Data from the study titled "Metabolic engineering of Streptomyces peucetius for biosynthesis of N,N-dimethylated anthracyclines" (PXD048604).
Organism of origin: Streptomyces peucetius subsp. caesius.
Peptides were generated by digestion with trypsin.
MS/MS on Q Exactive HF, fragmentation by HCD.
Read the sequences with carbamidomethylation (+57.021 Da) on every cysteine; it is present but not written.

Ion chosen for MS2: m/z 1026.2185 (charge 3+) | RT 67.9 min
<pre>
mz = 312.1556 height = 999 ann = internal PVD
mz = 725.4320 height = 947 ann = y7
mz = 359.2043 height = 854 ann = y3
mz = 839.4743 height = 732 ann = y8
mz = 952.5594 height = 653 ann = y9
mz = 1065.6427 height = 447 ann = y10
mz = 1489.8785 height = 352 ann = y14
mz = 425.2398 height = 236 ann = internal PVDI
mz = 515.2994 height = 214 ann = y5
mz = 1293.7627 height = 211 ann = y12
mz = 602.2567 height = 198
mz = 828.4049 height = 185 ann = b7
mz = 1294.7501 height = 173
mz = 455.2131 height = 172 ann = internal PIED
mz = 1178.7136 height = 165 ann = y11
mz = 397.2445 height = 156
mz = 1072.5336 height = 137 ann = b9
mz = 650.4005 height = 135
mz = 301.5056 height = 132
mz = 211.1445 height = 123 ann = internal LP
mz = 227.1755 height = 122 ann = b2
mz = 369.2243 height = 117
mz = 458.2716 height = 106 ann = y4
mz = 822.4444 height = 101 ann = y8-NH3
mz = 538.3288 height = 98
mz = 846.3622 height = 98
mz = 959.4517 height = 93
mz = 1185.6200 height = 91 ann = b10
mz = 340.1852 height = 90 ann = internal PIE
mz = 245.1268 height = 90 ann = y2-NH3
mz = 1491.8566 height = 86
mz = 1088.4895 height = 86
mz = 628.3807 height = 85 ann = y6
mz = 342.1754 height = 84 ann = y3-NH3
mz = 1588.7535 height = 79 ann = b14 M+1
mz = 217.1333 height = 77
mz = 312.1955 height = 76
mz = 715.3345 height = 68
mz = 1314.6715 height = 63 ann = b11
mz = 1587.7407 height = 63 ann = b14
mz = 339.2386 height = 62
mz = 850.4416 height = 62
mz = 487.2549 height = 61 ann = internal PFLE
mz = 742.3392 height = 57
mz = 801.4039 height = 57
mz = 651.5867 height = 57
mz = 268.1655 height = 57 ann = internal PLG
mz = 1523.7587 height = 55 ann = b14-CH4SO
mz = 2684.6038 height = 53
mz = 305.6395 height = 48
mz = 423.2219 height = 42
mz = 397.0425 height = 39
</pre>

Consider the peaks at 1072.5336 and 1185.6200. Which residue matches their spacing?
It works out to 113.0864, which fits leucine or isoleucine (L/I) (residue mass 113.0841).

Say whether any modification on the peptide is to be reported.
Yes. What should be reported: oxidation on M7.

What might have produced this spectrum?
- ILPIEDM(ox)PFLEDGTPVDIILNPLGVPSR	0.99

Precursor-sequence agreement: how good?
Error +4.4 ppm vs. calculated m/z 1026.2140.